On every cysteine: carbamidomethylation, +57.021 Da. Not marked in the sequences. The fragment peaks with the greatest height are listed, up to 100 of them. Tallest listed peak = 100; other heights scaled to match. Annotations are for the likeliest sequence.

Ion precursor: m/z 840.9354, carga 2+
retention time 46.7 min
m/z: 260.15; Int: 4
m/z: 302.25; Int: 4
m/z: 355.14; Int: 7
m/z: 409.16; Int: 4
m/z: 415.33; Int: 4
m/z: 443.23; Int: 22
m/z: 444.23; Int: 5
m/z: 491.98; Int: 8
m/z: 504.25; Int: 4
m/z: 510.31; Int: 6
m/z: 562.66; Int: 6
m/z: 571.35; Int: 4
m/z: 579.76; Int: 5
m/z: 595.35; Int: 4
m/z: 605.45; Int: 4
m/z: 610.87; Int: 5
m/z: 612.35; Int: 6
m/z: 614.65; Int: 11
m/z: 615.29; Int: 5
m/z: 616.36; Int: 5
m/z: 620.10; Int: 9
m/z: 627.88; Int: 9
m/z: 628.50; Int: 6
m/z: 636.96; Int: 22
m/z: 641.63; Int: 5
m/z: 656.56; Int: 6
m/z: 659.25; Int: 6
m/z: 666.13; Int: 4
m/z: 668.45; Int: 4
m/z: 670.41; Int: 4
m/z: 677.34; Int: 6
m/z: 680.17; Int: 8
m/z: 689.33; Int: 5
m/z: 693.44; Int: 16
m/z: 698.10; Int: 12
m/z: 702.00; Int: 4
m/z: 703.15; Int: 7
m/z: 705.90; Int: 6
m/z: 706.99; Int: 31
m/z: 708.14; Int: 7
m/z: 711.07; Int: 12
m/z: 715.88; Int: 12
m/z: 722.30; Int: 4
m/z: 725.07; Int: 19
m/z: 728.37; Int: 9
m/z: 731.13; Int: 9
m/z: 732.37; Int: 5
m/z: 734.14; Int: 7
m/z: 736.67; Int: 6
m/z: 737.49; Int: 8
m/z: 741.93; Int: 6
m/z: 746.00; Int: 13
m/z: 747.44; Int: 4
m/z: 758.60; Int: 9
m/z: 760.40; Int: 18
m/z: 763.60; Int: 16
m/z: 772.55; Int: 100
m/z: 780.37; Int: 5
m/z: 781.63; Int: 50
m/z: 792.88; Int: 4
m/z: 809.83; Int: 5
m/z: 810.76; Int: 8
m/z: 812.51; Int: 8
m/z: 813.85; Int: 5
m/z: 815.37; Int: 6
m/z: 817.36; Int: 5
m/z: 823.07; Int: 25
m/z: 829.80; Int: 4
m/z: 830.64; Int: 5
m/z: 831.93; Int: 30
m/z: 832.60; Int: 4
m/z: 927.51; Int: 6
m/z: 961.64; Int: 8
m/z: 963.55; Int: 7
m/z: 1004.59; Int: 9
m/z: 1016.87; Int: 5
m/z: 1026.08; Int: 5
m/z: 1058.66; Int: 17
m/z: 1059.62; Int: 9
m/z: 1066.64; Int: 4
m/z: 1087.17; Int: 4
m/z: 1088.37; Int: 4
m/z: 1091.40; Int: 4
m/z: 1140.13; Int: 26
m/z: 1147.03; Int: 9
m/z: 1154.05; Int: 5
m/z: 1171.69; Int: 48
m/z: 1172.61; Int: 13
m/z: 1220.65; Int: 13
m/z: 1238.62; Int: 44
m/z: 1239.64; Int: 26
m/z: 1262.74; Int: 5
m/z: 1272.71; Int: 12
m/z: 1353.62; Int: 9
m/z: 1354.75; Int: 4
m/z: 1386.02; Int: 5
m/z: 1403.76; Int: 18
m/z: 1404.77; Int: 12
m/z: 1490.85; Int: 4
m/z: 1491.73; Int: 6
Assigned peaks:
y4: 409.16
y5 +T: 510.31
y7 +VI: 722.30
y10 +PNA: 1004.59
y11++ +H: 571.35
y12 +P: 1238.62
y12++: 620.10
y13 +D: 1353.62
b4: 443.23
b6 +PH: 677.34
b10: 1058.66
b11 +I: 1171.69
b12 +T: 1272.71
b12++: 636.96
b13 +M: 1403.76
b14 +S: 1490.85
b14++: 746.00
y3-H2O: 260.15
y12-H2O: 1220.65
y14-H2O++: 725.07
b15-H2O++: 772.55
a4: 415.33
b15++ or y15-H2O++: 781.63
prec-H2O++: 831.93
b4 isotope: 444.23
b10 isotope: 1059.62
b11 isotope: 1172.61
y12 isotope: 1239.64
y13 isotope: 1354.75
b13 isotope: 1404.77
Interpretation: TLLDPHPNAVITMSAT
ID confidence: 99%
Modifications: none
Molecular formula: C73H121N19O24S
Explained intensity: 51%
Cleavages seen: 10 of 15
Protein: PQQ enzyme repeat domain containing protein (ACA1_088220, L8GUL7)
Species: Acanthamoeba castellanii
Stretches of unproven order: T1-L3, P7-A9, A15-T16

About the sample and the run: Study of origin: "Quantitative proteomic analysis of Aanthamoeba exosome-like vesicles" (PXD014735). The sample was sourced from Acanthamoeba castellanii. EVs isolated from cell-free PYG culture medium by centrifugation and exosome isolation reagent; 10 µg protein reduced, alkylated, trypsin digested in solution, desalted; nanoLC-LTQ-Orbitrap, CID, label-free. Sample conditions: strain: ATCC 30010; material: extracellular vesicles from culture supernatant; medium: PYG medium (proteose peptone yeast extract glucose); extract: exosome-like vesicle protein, trypsin digest, desalted. Proteins were cut into peptides with trypsin. The instrument in this experiment was LTQ Orbitrap; ions were fragmented by CID. Fragments were measured at unit resolution, so match them within 0.5 m/z.